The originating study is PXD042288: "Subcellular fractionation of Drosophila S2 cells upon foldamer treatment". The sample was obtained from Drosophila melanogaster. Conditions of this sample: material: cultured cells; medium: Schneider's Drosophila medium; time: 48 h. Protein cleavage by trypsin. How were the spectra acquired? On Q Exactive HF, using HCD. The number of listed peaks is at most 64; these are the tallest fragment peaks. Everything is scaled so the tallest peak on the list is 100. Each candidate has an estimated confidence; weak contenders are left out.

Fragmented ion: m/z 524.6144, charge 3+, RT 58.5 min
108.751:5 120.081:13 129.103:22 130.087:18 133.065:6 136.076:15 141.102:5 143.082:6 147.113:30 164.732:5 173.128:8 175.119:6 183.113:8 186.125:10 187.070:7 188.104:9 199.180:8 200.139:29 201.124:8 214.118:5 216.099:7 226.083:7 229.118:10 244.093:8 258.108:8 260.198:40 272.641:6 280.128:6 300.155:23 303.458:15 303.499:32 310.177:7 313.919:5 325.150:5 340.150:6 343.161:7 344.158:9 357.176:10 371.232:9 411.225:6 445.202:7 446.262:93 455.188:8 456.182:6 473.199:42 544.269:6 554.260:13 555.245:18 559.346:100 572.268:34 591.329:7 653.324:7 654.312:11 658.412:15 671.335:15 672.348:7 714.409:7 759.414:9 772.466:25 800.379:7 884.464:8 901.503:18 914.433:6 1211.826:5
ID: NTQEVVENVIGELK [firm]
Error: +0.7 ppm | Share of listed intensity explained: 74% | Backbone bonds with an ion: 11 of 13 | Taxon: Drosophila melanogaster | Measured neutral mass: 1570.821 Da | Residues whose order the peaks leave open: N1-T2, G11-E12
Assignments: 559.35 = y5, 446.26 = y4, 473.20 = b4, 260.20 = y2, 572.27 = b5, 147.11 = y1, 772.47 = y7, 300.16 = internal IGE, 129.10 = y1-18, 130.09 = y1-17, 901.50 = y8, 555.25 = b5-17, 671.34 = b6, 658.41 = y6, 554.26 = b5-18, 654.31 = b6-17, 357.18 = internal QEV, 229.12 = internal EV, 186.13 = internal NV-28, 344.16 = b3, 371.23 = y3-18, 188.10 = a2, 455.19 = b4-18, 201.12 = internal EV-28, 884.46 = y8-17, 258.11 = internal QE, 244.09 = internal EN, 800.38 = b7, 653.32 = b6-18, 216.10 = b2, 343.16 = internal VEN, 445.20 = a4, 226.08 = internal EN-18, 187.07 = internal GE, 914.43 = b8, 325.15 = internal VEN-18, 214.12 = internal NV